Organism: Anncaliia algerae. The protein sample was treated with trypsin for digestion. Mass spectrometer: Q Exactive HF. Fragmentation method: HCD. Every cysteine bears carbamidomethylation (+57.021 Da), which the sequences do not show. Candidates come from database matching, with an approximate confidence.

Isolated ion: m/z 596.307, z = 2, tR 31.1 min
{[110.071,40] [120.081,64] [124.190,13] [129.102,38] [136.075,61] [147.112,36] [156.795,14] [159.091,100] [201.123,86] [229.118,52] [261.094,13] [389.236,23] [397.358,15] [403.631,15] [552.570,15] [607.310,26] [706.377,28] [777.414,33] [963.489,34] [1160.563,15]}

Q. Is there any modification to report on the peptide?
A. No reportable modification.

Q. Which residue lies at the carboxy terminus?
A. Lysine (K)

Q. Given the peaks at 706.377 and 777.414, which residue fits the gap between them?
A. The observed gap, 71.037, agrees with the residue mass of alanine (A), 71.037.

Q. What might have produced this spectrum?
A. VEWAVSMLEK, probability 0.99

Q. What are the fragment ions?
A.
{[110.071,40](unassigned) [120.081,64](unassigned) [124.190,13](unassigned) [129.102,38](y1-H2O+) [136.075,61](unassigned) [147.112,36](y1+) [156.795,14](unassigned) [159.091,100](imm(W)) [201.123,86](a2+) [229.118,52](b2+) [261.094,13](unassigned) [389.236,23](y3+) [397.358,15](unassigned) [403.631,15](unassigned) [552.570,15](unassigned) [607.310,26](y5+) [706.377,28](y6+) [777.414,33](y7+) [963.489,34](y8+) [1160.563,15](unassigned)}